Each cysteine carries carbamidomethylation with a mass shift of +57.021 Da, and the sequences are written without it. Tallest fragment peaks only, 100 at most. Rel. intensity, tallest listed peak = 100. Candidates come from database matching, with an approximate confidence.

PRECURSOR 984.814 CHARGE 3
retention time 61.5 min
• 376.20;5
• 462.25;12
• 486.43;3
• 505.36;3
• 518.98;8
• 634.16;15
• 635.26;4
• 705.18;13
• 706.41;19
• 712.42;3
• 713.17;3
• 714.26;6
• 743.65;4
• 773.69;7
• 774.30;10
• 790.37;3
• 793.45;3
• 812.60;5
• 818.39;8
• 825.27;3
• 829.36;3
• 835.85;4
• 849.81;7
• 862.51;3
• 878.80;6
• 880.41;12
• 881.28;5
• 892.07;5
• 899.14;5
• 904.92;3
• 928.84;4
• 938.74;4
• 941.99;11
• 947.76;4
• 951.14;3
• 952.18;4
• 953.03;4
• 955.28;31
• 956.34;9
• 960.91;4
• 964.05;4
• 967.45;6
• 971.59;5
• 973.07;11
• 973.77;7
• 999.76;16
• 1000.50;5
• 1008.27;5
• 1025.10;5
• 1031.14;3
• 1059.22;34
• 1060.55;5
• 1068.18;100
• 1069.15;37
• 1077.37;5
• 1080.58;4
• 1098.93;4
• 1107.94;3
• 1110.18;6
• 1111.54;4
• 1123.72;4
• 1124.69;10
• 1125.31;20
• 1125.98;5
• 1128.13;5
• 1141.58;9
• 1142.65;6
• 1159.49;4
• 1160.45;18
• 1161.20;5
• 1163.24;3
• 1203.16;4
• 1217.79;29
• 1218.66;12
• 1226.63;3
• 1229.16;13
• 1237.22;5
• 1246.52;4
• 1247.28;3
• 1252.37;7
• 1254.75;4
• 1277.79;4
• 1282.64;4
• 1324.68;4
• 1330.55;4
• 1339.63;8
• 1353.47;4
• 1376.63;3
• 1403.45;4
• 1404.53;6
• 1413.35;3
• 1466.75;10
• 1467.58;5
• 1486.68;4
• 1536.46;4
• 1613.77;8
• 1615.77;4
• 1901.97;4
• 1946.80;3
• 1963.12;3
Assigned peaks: 462.25 y4+ | 793.45 y7+ | 880.41 y8+ | 1339.63 y12+ | 1486.68 y13+ | 835.85 y15++ | 951.14 y17++ | 999.76 y18++ | 1068.18 y19++ | 1124.69 y20++ | 1160.45 y21++ | 1217.79 y22++ | 634.16 b5+ | 705.18 b6+ | 818.39 b7+ | 955.28 b8+ | 1282.64 b11+ | 1466.75 b13+ | 1613.77 b14+ | 973.07 b17++ | 1080.58 b19++ | 1059.22 y19-H2O++ | 706.41 y19-H2O+++ | 790.37 a7+ | 941.99 y17-H2O++ or y25-H2O+++ | 635.26 b5+ isotope | 881.28 y8+ isotope | 956.34 b8+ isotope | 1467.58 b13+ isotope
Proposed peptide: [Gln->pyro-Glu]-QFFLDAIHPTEAIFSEDKSTTEPAFK, 99%
PTMs: cyclisation to pyroglutamate on the N-terminus; Formula: C137H198N30O43; Monoisotopic mass: 2951.4229 Da; Bond coverage: 13 of 25; Observed mass: 2951.420 Da; Order taken from the database: Q1-L4, T10-E11, A12-I13, S15-D17, T20-E22, P23-K26

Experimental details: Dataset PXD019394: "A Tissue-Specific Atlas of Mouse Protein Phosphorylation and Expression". The sample originates from Mus musculus. The sample: run type: fraction series; material: testis; extract: phosphopeptides, SCX-IMAC enrichment; fraction: 11. The protease here was trypsin. Fragmentation: CID; instrument: LTQ Orbitrap. Expect fragment mass errors of up to 0.5 m/z.